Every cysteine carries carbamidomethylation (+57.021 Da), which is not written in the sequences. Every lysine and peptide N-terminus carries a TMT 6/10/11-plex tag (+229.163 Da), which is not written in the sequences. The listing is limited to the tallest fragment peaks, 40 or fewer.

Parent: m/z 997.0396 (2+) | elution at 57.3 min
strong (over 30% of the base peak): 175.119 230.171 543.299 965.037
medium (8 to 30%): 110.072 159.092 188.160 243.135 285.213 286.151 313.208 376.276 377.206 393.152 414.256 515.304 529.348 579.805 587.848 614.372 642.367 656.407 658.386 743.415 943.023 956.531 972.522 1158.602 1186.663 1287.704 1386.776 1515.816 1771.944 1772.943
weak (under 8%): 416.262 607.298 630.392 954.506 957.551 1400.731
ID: M(+15.99)TEVTTQWLEILQR 99%
Mods: oxidation on M1
Precursor error: +4.7 ppm
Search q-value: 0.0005
From protein: Protein unc-45 homolog B (Unc45b, Q8CGY6)
Residues: 842-855
Protein's organism: Mus musculus
Measured neutral mass: 1992.065 Da
What each peak is: 159.092 [imm(W)] | 175.119 [y1] | 230.171 [intact tag] | 286.151 [y2-NH3] | 377.206 [b1] | 414.256 [b2-CH4SO] | 416.262 [y3] | 529.348 [y4] | 543.299 [b3-CH4SO] | 607.298 [b3] | 642.367 [b4-CH4SO] | 658.386 [y5] | 743.415 [b5-CH4SO] | 957.551 [y7] | 965.037 [parent-CH4SO 2+] | 972.522 [b7-CH4SO] | 1158.602 [b8-CH4SO] | 1186.663 [y9] | 1287.704 [y10] | 1386.776 [y11] | 1400.731 [b10-CH4SO] | 1515.816 [y12]

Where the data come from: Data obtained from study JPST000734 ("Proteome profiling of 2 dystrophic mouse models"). The sample was prepared from Mus musculus. The sample: strain: C57BL/6 background; material: tibialis anterior muscle; health: mixed: healthy and Duchenne muscular dystrophy models; multiplexed genotypes: wild type, mdx, mdx52 (3 mice each); fraction: IEF fraction 47. The proteins were cleaved with trypsin. The measurements used Q Exactive as the mass spectrometer and HCD for fragmentation.